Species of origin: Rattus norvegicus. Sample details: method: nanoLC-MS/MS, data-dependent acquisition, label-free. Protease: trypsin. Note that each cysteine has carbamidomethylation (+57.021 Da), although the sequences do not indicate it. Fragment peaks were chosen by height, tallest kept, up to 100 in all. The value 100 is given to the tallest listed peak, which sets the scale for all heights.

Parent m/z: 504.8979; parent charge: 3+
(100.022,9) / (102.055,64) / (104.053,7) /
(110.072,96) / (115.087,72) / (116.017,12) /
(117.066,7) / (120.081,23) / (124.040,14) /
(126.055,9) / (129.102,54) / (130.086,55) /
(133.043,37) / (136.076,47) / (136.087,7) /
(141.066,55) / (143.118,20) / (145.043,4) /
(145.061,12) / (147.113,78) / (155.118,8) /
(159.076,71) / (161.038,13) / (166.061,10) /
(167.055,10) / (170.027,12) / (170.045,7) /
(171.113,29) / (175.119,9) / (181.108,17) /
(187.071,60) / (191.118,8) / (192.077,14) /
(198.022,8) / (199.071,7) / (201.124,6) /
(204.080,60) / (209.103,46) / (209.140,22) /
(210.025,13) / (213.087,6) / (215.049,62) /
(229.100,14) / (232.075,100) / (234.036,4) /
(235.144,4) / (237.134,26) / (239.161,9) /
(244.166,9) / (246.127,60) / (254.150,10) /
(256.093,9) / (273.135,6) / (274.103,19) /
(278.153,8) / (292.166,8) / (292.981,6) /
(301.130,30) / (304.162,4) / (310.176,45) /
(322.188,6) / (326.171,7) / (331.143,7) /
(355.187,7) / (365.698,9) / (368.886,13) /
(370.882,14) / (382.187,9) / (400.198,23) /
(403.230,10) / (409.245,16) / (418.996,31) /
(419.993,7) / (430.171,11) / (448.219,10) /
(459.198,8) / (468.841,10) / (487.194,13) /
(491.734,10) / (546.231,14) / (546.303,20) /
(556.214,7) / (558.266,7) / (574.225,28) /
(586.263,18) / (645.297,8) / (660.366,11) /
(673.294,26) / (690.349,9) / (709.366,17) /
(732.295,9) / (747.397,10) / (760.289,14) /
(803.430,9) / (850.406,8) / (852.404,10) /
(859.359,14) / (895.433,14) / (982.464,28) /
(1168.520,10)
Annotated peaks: [(147.113, "y(1)+ +K"), (310.176, "y(2)+ +Y"), (409.245, "y(3)+ +V"), (546.303, "y(4)+ +H"), (709.366, "y(5)+ +Y"), (355.187, "y(5)++"), (895.433, "y(7)+ +GE"), (448.219, "y(7)++"), (982.464, "y(8)+ +S"), (491.734, "y(8)++"), (1168.520, "y(10)+ +GE"), (232.075, "b(2)+ +AC"), (129.102, "y(1)-H2O+"), (130.086, "y(1)-NH3+"), (292.166, "y(2)-H2O+"), (204.080, "a(2)+"), (256.093, "int(GES-H2O)"), (274.103, "int(GES)"), (331.143, "int(CLG)"), (400.198, "int(YHV)"), (430.171, "int(EYH)"), (487.194, "int(GEYH)"), (102.055, "imm E"), (110.072, "imm H"), (133.043, "imm C(cam)"), (136.076, "imm Y")]
Possible identities:
#1 ACLGESGEYHVYK, 0.99
Chemical formula: C66H97N17O22S; Monoisotopic mass: 1511.6715 Da; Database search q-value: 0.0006; Stretches of unproven order: A1-C2, G4-E5, G7-E8